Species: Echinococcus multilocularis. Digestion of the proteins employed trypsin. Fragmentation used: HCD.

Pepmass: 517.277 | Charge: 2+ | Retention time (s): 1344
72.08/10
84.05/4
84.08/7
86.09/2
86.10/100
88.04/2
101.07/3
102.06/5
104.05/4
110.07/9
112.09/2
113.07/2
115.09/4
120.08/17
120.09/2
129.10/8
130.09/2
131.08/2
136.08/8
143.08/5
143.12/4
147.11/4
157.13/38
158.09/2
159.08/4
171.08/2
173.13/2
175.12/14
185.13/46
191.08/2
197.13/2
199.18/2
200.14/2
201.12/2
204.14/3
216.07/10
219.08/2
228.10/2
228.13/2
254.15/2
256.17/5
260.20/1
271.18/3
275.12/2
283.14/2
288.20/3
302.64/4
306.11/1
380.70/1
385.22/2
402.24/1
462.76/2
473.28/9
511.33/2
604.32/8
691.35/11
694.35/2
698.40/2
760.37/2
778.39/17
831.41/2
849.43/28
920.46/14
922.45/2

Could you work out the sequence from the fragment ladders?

The neutral mass of the precursor (m/z 517.277, 2+) is 1032.539 Da.

y ladder, read from the C-terminal end, beginning with water plus a proton (19.018):
y1 175.12: +156.10 = R
y2 288.20: +113.08 = L/I
y3 402.24: +114.04 = N
y4 473.28: +71.04 = A
y5 604.32: +131.04 = M
y6 691.35: +87.03 = S
y7 778.39: +87.04 = S
y8 849.43: +71.04 = A
y9 920.46: +71.03 = A
Beyond the last y ion, up to the whole peptide (MH+): 113.09 = L/I

From a start of one proton (1.007), the b ions read from the N-terminal end:
b2 185.13: +184.12 = tentatively A + L/I, order unknown
b3 256.17: +71.04 = A

Matched to IAASSMANLR, 1032.539 Da calc. Caveat: nothing in these steps tells L from I.

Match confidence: 99%
Peak assignments: {"86.10": "Imm-L/I", "104.05": "Imm-M", "112.09": "Imm-R-NH3", "115.09": "int AA-CO", "131.08": "int AS-CO", "143.08": "int AA", "157.13": "a2", "158.09": "y1-NH3", "159.08": "int AS", "175.12": "y1", "185.13": "b2", "191.08": "int SM-CO", "200.14": "int NL-CO", "219.08": "int SM", "228.13": "int NL", "256.17": "b3", "271.18": "y2-NH3", "288.20": "y2", "306.11": "int SSM", "385.22": "y3-NH3", "402.24": "y3", "473.28": "y4", "604.32": "y5", "691.35": "y6", "778.39": "y7", "831.41": "y8-H2O", "849.43": "y8", "920.46": "y9"}